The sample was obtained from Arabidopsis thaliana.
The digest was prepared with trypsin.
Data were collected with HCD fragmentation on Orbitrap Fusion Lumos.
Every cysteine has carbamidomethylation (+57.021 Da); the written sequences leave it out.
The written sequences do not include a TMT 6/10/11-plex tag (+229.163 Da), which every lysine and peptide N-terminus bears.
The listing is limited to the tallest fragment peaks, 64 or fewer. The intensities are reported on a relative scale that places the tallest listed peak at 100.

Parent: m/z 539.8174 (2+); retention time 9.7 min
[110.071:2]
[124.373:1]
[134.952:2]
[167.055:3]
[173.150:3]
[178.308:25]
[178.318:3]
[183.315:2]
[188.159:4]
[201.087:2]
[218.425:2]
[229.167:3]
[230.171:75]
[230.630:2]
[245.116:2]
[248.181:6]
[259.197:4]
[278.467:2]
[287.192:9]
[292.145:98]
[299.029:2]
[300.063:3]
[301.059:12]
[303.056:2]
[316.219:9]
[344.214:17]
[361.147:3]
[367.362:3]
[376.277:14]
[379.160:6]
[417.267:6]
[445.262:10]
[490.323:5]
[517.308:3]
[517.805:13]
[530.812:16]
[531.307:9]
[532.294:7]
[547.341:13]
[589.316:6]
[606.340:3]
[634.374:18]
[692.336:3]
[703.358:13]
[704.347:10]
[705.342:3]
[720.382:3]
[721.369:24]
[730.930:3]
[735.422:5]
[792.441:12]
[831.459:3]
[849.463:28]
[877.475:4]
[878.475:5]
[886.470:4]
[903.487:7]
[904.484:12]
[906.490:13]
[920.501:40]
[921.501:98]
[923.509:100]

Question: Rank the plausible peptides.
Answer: GGTSGNK (secure)

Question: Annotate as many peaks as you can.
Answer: y1 376.277; y2 490.323; y3 547.341; y4 634.374; y5 735.422; y6 792.441; b1 287.192; b2 344.214; b3 445.262; b4 532.294; b5 589.316; b6 703.358; a1 259.197; a2 316.219; a3 417.267; prec-H2O++ 530.812; prec-NH3++ 531.307; tag ion 230.171